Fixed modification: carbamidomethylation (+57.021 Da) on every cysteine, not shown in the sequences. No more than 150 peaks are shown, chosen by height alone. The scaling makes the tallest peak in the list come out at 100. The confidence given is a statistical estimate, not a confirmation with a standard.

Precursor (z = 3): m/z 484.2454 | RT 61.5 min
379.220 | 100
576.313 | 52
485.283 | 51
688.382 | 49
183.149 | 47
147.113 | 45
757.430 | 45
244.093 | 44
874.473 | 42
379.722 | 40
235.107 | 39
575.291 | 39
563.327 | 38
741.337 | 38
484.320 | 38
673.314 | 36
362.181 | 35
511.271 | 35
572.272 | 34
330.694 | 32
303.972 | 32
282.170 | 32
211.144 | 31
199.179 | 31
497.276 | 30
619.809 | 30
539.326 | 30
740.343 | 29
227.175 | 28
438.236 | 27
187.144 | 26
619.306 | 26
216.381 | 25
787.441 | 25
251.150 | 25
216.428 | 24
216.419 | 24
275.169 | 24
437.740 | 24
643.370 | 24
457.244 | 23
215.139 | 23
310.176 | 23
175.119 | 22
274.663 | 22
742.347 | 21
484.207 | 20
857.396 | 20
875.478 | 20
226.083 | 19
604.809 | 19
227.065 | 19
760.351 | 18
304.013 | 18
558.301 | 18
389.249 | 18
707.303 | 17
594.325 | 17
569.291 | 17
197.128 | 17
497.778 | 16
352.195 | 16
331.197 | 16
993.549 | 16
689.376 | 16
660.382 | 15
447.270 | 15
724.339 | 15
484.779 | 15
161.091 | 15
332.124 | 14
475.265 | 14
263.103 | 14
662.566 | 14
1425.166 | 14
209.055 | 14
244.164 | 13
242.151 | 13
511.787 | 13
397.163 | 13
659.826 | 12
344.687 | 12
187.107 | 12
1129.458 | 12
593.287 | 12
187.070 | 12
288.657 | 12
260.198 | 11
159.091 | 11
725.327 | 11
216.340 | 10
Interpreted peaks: 147.113 = y1 +K; 310.176 = y2 +Y; 457.244 = y3 +F; 572.272 = y4 +D; 673.314 = y5 +T; 760.351 = y6 +S; 857.396 = y7 +P; 594.325 = b5; 362.181 = b3-18; 475.265 = b4-18; 576.313 = b5-18; 288.657 = b5-18(2+); 215.139 = a2; 352.195 = a3
Best candidate: EIHLTPSTDFYK (0.99)
Monoisotopic mass: 1449.7140 Da; Bond coverage: 7 of 11; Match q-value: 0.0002; Precursor neutral mass: 1449.714 Da; Order taken from the database: E1-T5

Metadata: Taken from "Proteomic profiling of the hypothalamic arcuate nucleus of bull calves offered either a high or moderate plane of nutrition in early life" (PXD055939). The sample material stems from Bos taurus. Recorded for this sample: material: hypothalamic arcuate nucleus. Digestion of the proteins employed trypsin. Fragment spectra were generated by HCD and measured on Q Exactive HF.